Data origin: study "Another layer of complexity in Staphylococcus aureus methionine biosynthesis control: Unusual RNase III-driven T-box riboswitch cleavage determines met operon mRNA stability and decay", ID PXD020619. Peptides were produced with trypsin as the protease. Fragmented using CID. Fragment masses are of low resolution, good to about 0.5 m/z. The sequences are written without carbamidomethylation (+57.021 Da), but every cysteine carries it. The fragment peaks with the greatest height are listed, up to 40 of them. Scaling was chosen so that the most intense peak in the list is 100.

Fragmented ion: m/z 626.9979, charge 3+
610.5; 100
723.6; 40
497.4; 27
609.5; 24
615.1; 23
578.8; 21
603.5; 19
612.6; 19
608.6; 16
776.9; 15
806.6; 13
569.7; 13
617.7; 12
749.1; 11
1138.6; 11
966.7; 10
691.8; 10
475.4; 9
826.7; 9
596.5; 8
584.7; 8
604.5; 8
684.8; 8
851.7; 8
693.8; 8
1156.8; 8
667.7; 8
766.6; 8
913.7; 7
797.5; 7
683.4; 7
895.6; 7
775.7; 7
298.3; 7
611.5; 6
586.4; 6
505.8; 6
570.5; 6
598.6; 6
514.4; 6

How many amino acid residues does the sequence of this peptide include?
15 residues in total.

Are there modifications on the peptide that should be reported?
Yes, record a heavy SILAC label on K2 and a heavy SILAC label on K15.

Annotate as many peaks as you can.
y4 497.4 | y5 610.5 | y6 723.6 | y7 851.7 | y8 966.7 | y11^2 693.8 | b7 913.7 | b9 1156.8 | b9^2 578.8 | b11^2 691.8 | b13^2 806.6 | b5-H2O 603.5 | b6-H2O 766.6 | b7-H2O 895.6 | b8-H2O^2 505.8 | b9-H2O 1138.6 | b13-H2O^2 797.5 | b12^2 or y12-H2O^2 749.1 | y5 iso1 611.5

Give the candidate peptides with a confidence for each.
EK[Label:13C(6)15N(2)]VQQYEDQIINDLK[Label:13C(6)15N(2)]
Conf.: 0.99